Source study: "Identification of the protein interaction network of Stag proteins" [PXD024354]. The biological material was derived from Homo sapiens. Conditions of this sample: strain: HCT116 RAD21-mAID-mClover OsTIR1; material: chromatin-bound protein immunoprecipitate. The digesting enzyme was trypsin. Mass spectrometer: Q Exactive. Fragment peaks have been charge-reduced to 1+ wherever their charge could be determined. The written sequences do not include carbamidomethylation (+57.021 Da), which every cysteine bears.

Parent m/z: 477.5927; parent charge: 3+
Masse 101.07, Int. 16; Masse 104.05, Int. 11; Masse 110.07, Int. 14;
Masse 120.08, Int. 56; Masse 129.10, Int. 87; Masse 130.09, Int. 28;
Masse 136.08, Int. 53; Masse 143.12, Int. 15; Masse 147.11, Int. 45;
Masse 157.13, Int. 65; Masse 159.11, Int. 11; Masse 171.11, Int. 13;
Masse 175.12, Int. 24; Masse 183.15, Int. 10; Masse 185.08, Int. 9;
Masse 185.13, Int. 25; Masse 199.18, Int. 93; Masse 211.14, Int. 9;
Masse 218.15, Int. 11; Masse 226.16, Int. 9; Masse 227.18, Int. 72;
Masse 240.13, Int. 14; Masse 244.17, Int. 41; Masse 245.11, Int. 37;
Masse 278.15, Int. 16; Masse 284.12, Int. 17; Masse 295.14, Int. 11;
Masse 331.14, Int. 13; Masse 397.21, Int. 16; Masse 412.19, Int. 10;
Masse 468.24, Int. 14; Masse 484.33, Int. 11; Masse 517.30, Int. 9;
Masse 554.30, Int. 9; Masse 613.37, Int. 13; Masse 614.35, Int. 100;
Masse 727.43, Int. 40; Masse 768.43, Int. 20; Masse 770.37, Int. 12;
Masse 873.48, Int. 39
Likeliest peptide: VSDQKPLGSWSVK
Confidence: 90%
Not ruled out: none
Chemical formula: C64H103N17O20; Mass error: -0.2 ppm; Bonds covered: 3 of 12; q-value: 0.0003
Assignments: 101.07 imm(Q), 129.10 y1-H2O, 130.09 y1-NH3, 147.11 y1, 159.11 a2, 284.12 b3-H2O, 412.19 b4-H2O, 768.43 b7, 873.48 y8